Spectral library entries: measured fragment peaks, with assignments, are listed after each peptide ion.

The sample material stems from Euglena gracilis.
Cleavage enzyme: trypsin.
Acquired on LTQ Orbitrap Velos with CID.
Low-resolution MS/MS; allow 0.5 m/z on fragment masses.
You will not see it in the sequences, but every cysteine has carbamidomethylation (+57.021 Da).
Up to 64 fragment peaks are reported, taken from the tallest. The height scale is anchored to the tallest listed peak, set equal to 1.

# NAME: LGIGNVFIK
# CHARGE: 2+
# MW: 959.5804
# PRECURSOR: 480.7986
# mz	relative abundance	Annotation
147.1	0.023	y_1
171.1	0.100	b_2
211.1	0.018
235.3	0.018
239.2	0.038
244.3	0.015
246.2	0.018
260.2	0.034	y_2
284.2	0.074	b_3
317.0	0.019
341.2	0.023	b_4
374.4	0.054
380.2	0.022
381.2	0.021
395.9	0.643	y_7++
396.7	0.017
407.3	0.118	y_3
408.5	0.028	y_3 13C
409.4	0.025
421.5	0.024
423.0	0.023
424.3	0.057	y_8++
435.4	0.017
436.3	0.029
437.3	0.019
438.3	0.046	b_5-NH3
444.4	0.016
452.3	0.026
453.4	0.029
455.2	0.033
487.4	0.063
506.4	0.035	y_4
524.9	0.019
537.4	0.043	b_6-NH3
547.7	0.015
554.4	0.026	b_6
555.5	0.030
580.0	0.077
600.3	0.023
604.3	0.021
620.5	0.136	y_5
621.4	0.026	y_5 13C
624.9	0.020
627.5	0.018
636.4	0.076
638.2	0.017
638.8	0.017
655.8	0.015
663.1	0.018
677.5	1.000	y_6
678.4	0.294	y_6 13C
683.7	0.015
684.5	0.023	b_7-NH3
685.4	0.021
701.5	0.039	b_7
790.6	0.320	y_7
791.6	0.111	y_7 13C
796.4	0.018
797.5	0.083	b_8-NH3
814.6	0.076	b_8
815.6	0.030	b_8 13C
841.5	0.016
847.5	0.376	y_8
848.6	0.164	y_8 13C
Probability correct: 0.99